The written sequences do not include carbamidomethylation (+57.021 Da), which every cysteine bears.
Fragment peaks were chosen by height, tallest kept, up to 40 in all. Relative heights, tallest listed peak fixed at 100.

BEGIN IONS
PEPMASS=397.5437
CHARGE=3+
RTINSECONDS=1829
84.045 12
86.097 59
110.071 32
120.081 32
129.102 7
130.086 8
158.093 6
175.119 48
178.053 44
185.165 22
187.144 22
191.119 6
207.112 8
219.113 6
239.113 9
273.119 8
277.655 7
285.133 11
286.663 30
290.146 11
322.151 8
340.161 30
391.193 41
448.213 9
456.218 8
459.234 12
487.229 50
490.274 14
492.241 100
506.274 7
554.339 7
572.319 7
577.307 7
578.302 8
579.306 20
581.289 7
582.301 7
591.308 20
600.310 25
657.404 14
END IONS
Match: TTHFIVTTDR (prob. 0.99)
Modified residues: none; Molecular formula: C52H83N15O17; Calculated mass: 1189.6091 Da; Precursor error: +0.1 ppm; Explained intensity: 65%; Bonds covered: 7 of 9; Protein match: Membrane protein (RAM_04960, A0A9R0NRV7); Protein positions: 82-91; Protein's organism: Amycolatopsis mediterranei; Neutral mass: 1189.609 Da; Order not fixed by the main ion series: T1-H3
Fragment annotation: 175.119 -> y1 +R | 290.146 -> y2 +D | 391.193 -> y3 +T | 492.241 -> y4 +T | 591.308 -> y5 +V | 340.161 -> b3 +TTH | 487.229 -> b4 +F | 600.310 -> b5 +I | 158.093 -> y1-NH3 | 273.119 -> y2-NH3 | 322.151 -> b3-H2O | 582.301 -> b5-H2O | 459.234 -> a4 | 572.319 -> a5 | 239.113 -> internal-TH | 285.133 -> internal-HF | 86.097 -> imm. L/I | 110.071 -> imm. H | 120.081 -> imm. F

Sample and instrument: The sample analysed here came from Amycolatopsis mediterranei S699. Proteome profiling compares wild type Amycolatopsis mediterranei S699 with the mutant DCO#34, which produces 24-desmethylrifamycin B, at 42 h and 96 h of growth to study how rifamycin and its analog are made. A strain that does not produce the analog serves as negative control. Digestion was done with trypsin. Spectra were acquired on Q Exactive.